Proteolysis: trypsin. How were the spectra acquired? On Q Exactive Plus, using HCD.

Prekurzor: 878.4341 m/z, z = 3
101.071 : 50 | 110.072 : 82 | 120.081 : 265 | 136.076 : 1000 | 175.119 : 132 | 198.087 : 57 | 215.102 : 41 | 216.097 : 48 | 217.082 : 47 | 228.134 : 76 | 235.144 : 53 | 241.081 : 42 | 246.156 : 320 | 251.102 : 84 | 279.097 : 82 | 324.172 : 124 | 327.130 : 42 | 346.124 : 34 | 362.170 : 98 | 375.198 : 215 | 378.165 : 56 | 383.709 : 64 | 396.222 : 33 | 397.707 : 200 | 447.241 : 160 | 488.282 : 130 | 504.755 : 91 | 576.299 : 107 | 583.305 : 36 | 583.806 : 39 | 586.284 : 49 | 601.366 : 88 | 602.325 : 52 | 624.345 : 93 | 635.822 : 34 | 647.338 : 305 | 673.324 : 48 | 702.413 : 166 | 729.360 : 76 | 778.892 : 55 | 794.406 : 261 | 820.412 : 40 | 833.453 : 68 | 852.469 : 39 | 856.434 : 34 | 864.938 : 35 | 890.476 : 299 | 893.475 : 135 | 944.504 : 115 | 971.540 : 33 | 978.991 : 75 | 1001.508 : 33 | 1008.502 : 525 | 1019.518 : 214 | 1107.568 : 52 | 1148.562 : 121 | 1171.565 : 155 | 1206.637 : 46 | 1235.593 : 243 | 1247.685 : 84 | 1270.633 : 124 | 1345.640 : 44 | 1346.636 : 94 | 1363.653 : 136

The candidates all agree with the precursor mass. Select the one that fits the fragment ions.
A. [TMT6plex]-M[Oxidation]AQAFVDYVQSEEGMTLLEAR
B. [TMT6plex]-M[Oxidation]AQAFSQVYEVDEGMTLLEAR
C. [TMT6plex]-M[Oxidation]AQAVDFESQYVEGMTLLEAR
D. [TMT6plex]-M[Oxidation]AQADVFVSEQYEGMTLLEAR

A, that is, [TMT6plex]-M[Oxidation]AQAFVDYVQSEEGMTLLEAR.

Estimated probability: 0.99
Peak assignments: 101.071 is immonium Q; 120.081 is immonium F; 136.076 is immonium Y; 175.119 is y1; 198.087 is int(QS-H2O); 215.102 is int(VD); 216.097 is int(QS); 217.082 is int(SE); 228.134 is int(VQ); 246.156 is y2; 251.102 is int(DY-CO); 279.097 is int(DY); 346.124 is int(SEE); 362.170 is int(FVD); 375.198 is y3; 378.165 is int(VDY); 488.282 is y4; 576.299 is b3; 601.366 is y5; 647.338 is b4; 673.324 is y12-H2O++; 702.413 is y6; 794.406 is b5; 833.453 is y7; 890.476 is y8; 893.475 is b6; 944.504 is b7-CH4SO; 1001.508 is y9-H2O; 1008.502 is b7; 1019.518 is y9; 1107.568 is b8-CH4SO; 1148.562 is y10; 1171.565 is b8; 1206.637 is b9-CH4SO; 1235.593 is y11; 1270.633 is b9; 1345.640 is y12-H2O; 1346.636 is y12-NH3; 1363.653 is y12